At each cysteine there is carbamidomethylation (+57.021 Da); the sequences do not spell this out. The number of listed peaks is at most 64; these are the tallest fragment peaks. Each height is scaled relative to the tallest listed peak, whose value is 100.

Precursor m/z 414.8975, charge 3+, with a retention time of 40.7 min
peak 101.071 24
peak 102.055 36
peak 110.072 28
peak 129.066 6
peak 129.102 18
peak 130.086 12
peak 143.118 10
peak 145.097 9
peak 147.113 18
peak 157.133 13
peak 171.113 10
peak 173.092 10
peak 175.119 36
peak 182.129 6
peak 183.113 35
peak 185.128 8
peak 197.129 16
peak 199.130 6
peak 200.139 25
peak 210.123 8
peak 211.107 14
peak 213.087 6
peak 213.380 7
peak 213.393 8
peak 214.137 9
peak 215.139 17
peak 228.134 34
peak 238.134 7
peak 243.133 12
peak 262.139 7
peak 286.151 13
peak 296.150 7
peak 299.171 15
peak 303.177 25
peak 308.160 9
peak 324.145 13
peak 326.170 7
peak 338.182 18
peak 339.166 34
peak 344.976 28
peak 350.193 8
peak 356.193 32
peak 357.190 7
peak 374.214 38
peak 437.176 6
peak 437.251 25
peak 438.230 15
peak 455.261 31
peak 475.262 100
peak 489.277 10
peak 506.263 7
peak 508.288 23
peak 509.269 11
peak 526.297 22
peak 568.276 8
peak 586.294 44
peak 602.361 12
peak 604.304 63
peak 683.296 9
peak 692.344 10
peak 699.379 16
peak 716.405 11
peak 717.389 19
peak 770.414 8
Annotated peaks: 175.119 is y1, 303.177 is y2, 374.214 is y3, 475.262 is y4, 238.134 is y4 2+, 604.304 is y5, 717.389 is y6, 228.134 is b2, 356.193 is b3, 455.261 is b4, 526.297 is b5, 286.151 is y2-NH3, 357.190 is y3-NH3, 586.294 is y5-H2O, 699.379 is y6-H2O, 350.193 is y6-H2O 2+, 770.414 is y7-H2O, 210.123 is b2-H2O, 211.107 is b2-NH3, 338.182 is b3-H2O, 339.166 is b3-NH3, 437.251 is b4-H2O, 438.230 is b4-NH3, 509.269 is b5-NH3, 101.071 is a1, 200.139 is a2, 143.118 is int(VA-CO), 145.097 is int(TA-CO), 157.133 is int(AL-CO), 171.113 is int(VA), 173.092 is int(TA), 185.128 is int(AL), 215.139 is int(LE-CO), 243.133 is int(LE), 299.171 is int(QVA), 102.055 is immonium E
Best match: QVQVALETAQR
Assignment confidence: 99%
Modified residues: none
Explained intensity: 71%
Bonds covered: 9 of 10
From protein: Plectin (Plec, Q9QXS1)
Protein's organism: Mus musculus
Neutral mass: 1241.671 Da

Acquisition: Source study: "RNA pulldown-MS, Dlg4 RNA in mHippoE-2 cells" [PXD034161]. The sample was sourced from Mus musculus. Conditions of this sample: strain: mHippoE-2; material: hippocampal cell line lysate; extract: RNA pulldown, streptavidin-agarose, biotin elution. Proteins were proteolysed with trypsin. Note that the instrument was Q Exactive HF.